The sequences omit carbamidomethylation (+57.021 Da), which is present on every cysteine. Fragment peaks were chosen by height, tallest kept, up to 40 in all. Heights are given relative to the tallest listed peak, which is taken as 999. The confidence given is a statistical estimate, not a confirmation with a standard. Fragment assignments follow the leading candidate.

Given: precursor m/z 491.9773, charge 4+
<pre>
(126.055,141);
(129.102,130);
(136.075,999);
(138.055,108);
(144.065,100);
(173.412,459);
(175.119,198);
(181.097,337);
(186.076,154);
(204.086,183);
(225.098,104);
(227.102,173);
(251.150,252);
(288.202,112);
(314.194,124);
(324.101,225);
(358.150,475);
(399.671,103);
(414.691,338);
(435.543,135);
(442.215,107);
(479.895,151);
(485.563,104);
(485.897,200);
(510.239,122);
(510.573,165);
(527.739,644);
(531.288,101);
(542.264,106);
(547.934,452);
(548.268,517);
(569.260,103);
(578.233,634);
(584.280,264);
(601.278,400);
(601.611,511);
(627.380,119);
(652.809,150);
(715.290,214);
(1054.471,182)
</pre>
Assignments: 175.12: y1 | 181.10: y3^2+ | 578.23: y5 | 715.29: y6 | 358.15: y6^2+ | 414.69: y7^2+ | 1054.47: y9 | 527.74: y9^2+ | 584.28: y10^2+ | 652.81: y11^2+ | 435.54: y11^3+ | 510.24: y13^3+ | 547.93: y14^3+ | 601.28: y15^3+ | 324.10: b2 | 399.67: b6^2+ | 569.26: b9^2+ | 225.10: SH internal | 227.10: PE internal | 251.15: HL internal | 136.08: imm(Y) | 510.57: y13^3+ iso1 | 548.27: y14^3+ iso1 | 601.61: y15^3+ iso1
Best candidate: YCLSHHLPEIHGCGER (confidence 0.99)
Modifications: only the fixed ones
Error: +1.0 ppm
Cleavages seen: 11 of 15
Organism: Homo sapiens
Observed mass: 1963.880 Da
Residues whose order the peaks leave open: S4-H5, P8-E9, G12-C13, G14-E15

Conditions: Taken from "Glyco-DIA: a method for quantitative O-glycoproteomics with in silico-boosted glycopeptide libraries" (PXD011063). The material is from Homo sapiens. Conditions of this sample: material: cells; extract: tryptic digest, VVA lectin enrichment (Tn glycopeptides). Digested with trypsin. The peptide ions were fragmented by HCD; the mass spectrometer was Orbitrap Fusion.